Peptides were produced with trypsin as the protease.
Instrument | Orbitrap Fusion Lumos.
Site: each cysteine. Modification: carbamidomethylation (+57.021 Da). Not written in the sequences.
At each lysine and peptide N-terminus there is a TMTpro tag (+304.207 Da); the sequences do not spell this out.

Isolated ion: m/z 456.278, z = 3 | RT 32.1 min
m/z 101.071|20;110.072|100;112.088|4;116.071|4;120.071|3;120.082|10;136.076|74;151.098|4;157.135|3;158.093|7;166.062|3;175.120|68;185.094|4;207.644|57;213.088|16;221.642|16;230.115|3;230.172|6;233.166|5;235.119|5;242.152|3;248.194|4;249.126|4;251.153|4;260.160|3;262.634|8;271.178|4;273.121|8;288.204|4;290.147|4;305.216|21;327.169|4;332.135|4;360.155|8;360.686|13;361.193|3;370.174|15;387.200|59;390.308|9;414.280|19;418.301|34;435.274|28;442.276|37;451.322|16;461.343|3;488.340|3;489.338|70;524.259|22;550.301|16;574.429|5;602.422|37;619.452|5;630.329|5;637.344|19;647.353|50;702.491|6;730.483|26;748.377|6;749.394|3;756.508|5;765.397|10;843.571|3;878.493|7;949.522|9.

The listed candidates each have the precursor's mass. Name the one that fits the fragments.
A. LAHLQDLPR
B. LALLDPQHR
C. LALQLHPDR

Answer: C

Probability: 99%
Peaks accounted for:
101.071,immonium Q
110.072,immonium H
112.088,immonium R-17
158.093,y1-17
175.120,y1
185.094,int. PD-28
213.088,int. PD
235.119,int. HP
242.152,int. LQ
251.153,int. LH
262.634,y4^2+
273.121,y2-17
290.147,y2
305.216,cleaved tag
370.174,y3-17
387.200,y3
390.308,a1
418.301,b1
461.343,a2
489.338,b2
524.259,y4
574.429,a3
602.422,b3
637.344,y5
702.491,a4
730.483,b4
748.377,y6-17
765.397,y6
843.571,b5
878.493,y7
949.522,y8